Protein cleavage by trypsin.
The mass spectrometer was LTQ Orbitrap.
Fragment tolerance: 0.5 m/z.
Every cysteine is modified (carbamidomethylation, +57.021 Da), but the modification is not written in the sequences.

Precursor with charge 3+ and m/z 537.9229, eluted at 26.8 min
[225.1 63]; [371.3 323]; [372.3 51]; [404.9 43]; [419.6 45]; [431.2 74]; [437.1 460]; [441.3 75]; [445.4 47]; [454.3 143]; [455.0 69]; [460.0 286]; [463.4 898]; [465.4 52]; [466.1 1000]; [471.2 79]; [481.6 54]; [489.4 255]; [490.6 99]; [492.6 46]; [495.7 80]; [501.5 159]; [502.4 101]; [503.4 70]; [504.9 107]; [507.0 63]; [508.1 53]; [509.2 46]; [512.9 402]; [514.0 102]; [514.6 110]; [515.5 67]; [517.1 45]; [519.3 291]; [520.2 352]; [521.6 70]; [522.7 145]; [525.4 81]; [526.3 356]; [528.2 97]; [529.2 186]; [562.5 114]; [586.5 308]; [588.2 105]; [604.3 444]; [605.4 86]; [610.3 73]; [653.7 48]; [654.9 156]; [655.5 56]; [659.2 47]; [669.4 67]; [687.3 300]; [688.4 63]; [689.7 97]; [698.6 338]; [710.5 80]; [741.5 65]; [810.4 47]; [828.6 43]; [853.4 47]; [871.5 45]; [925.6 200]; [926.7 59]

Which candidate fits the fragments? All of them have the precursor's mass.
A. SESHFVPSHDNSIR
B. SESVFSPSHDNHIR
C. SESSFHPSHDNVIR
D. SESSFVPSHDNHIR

The answer is A. Matches (b and y ions) = 17 for A, 3 for B, 3 for C and 2 for D.

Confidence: secure
Fragment matches: 466.1 = y12^3+, 463.4 = y8^2+, 437.1 = y11^3+, 604.3 = y5, 512.9 = y9^2+, 698.6 = y12^2+, 371.3 = y6^2+, 586.5 = y10^2+, 687.3 = b6, 489.4 = y4, 925.6 = y8, 654.9 = y11^2+, 454.3 = y8-H2O^2+, 562.5 = b10^2+, 504.9 = b9^2+, 588.2 = b5, 605.4 = y5 isotope, 710.5 = b13-H2O^2+, 495.7 = b9-H2O^2+, 471.2 = y4-H2O, 441.3 = b4, 669.4 = b6-H2O, 741.5 = y6, 688.4 = b6 isotope, 926.7 = y8 isotope, 853.4 = b8-H2O, 810.4 = y7-H2O, 871.5 = b8, 828.6 = y7